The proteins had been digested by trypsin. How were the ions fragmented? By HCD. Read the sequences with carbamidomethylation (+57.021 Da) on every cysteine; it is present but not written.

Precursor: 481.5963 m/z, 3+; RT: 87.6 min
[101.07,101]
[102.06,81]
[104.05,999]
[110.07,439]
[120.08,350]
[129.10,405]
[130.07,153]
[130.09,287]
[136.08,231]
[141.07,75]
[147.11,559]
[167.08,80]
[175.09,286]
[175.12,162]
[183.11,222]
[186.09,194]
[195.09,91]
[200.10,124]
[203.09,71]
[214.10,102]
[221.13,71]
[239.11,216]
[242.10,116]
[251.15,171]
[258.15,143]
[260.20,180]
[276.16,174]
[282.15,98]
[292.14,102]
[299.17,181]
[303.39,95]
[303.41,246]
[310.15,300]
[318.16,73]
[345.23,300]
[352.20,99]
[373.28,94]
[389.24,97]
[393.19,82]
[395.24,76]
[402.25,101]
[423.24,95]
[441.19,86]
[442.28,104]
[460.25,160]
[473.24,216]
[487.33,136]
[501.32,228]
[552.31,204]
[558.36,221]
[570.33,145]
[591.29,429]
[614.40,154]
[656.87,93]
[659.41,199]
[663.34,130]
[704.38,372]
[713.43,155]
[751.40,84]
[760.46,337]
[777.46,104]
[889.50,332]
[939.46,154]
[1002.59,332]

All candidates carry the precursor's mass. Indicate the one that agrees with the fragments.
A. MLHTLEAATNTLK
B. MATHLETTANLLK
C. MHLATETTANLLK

The peptide is MATHLETTANLLK (B). b and y ions with a match: 2 for A, 12 for B and 8 for C.

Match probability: 0.99
Ions assigned:
102.06 E immonium
104.05 M immonium
110.07 H immonium
129.10 y1-H2O
130.09 y1-NH3
147.11 y1
175.09 a2
203.09 b2
260.20 y2
292.14 internal ATH-H2O
299.17 internal ANL
310.15 internal ATH
352.20 internal THL
373.28 y3
423.24 internal ATHL
441.19 b4
487.33 y4
558.36 y5
570.33 y10^2
659.41 y6
760.46 y7
889.50 y8
1002.59 y9
Probable co-eluting peptide: QMIMDGLR, 2+, precursor 482.24. Ions: y1 175.12, y3 345.23, y4 460.25, y5 591.29, y6 704.38